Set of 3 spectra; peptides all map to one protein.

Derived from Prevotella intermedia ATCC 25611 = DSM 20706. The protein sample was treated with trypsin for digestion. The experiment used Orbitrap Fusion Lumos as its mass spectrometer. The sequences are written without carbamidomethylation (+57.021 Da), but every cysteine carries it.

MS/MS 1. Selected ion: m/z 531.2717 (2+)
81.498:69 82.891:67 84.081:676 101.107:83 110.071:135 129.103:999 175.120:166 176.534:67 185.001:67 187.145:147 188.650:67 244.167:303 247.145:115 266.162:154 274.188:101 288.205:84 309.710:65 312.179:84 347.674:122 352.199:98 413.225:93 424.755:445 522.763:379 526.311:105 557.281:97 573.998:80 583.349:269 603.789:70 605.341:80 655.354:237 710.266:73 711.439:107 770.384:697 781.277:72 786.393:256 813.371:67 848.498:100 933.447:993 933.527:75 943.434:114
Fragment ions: 84.081 is immonium K-NH3, 101.107 is a1, 110.071 is immonium H, 175.120 is y1, 352.199 is int(LHT), 413.225 is y3, 522.763 is prec-NH3 2+, 526.311 is y4, 655.354 is y5, 770.384 is y6, 933.447 is y7
Best candidate: KYDELHTR (99%)

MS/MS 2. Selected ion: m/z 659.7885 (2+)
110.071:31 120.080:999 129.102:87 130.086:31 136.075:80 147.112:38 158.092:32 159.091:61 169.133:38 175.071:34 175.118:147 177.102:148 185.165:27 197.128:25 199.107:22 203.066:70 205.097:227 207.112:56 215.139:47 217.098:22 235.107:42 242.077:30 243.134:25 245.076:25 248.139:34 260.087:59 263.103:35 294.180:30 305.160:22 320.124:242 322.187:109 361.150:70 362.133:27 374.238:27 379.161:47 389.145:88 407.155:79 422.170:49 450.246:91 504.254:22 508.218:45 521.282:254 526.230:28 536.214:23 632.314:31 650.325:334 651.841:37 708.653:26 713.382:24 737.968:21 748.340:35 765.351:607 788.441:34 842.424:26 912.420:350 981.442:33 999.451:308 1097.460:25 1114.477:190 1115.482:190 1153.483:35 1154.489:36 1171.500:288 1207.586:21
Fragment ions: 120.080 is immonium F, 158.092 is y1-NH3, 175.071 is int(DS-CO), 175.118 is y1, 177.102 is a2, 203.066 is int(DS), 205.097 is b2, 207.112 is int(SF-CO), 217.098 is int(SF-H2O), 235.107 is int(SF), 242.077 is int(GDS-H2O), 245.076 is int(DE), 260.087 is int(GDS), 263.103 is int(FD), 305.160 is y2-NH3, 320.124 is b3, 322.187 is y2, 379.161 is a4, 389.145 is b4-H2O, 407.155 is b4, 450.246 is y3, 504.254 is y4-NH3, 521.282 is y4, 536.214 is b5-H2O, 632.314 is y5-H2O, 650.325 is y5, 765.351 is y6, 912.420 is y7, 981.442 is y8-H2O, 999.451 is y8, 1097.460 is y9-NH3, 1114.477 is y9, 1115.482 is y9 isotope, 1153.483 is y10-H2O, 1154.489 is y10-H2O isotope, 1171.500 is y10
Best candidate: FGDSFDEAQFR (99%)

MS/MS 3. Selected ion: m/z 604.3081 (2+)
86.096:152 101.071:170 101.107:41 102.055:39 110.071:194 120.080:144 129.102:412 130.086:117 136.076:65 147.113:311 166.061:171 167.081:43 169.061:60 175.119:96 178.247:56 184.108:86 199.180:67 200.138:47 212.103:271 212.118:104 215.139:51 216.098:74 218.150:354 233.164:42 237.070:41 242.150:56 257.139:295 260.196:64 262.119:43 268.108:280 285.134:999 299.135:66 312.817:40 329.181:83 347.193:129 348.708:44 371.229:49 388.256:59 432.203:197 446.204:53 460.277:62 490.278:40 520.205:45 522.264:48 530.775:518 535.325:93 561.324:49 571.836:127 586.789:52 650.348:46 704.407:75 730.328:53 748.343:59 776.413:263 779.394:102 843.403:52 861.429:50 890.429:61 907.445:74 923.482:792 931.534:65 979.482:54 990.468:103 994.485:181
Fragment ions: 86.096 is immonium L/I, 101.107 is immonium K, 102.055 is immonium E, 110.071 is immonium H, 120.080 is immonium F, 129.102 is y1-H2O, 130.086 is y1-NH3, 147.113 is y1, 200.138 is y2-H2O, 215.139 is int(TI), 216.098 is int(NT), 218.150 is y2, 257.139 is a2, 262.119 is int(FN), 285.134 is b2, 329.181 is y3-H2O, 347.193 is y3, 432.203 is b3, 460.277 is y4, 522.264 is y9-NH3 2+, 530.775 is y9 2+, 561.324 is y5, 730.328 is b6-H2O, 748.343 is b6, 776.413 is y7, 861.429 is b7, 923.482 is y8, 990.468 is b8
Best candidate: FHFNTTIEAK (99%)

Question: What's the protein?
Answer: Glycine--tRNA ligase (glyQS, A0A2G8IB27).

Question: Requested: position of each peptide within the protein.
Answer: FGDSFDEAQFR (127-137), KYDELHTR (149-156), FHFNTTIEAK (437-446).

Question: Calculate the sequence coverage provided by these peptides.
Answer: Sequence coverage: 29/516 residues, 6%.